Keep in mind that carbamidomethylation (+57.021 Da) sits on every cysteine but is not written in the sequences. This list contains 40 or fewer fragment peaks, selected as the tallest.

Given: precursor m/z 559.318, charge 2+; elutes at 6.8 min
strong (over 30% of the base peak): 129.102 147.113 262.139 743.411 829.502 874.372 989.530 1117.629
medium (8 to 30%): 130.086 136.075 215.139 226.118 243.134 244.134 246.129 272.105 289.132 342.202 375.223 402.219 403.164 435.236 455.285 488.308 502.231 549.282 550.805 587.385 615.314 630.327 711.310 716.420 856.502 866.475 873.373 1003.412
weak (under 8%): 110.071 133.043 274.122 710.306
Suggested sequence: KCIEVLIDK
Confidence in the match: 99%
Other possibilities: n/a
Modifications: only the fixed ones; Monoisotopic mass: 1116.6213 Da; Share of listed intensity explained: 77%; Bonds covered: 7 of 8; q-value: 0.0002; Neutral mass: 1116.621 Da
Fragment matches: 129.10 y1-H2O | 130.09 y1-NH3 | 133.04 immonium C(cam) | 147.11 y1 | 215.14 int IE-CO | 243.13 int IE | 246.13 int CI-CO | 262.14 y2 | 272.11 b2-NH3 | 274.12 int CI | 289.13 b2 | 342.20 int IEV | 375.22 y3 | 402.22 b3 | 403.16 int CIE | 455.29 int IEVL | 488.31 y4 | 502.23 int CIEV | 550.81 precursor-NH3++ | 630.33 b5 | 716.42 y6 | 743.41 b6 | 829.50 y7 | 856.50 b7 | 989.53 y8 | 1117.63 precursor

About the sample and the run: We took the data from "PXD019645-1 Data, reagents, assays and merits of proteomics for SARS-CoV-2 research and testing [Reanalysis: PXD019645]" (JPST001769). The digest was prepared with trypsin. The instrument in this experiment was Orbitrap Fusion Lumos.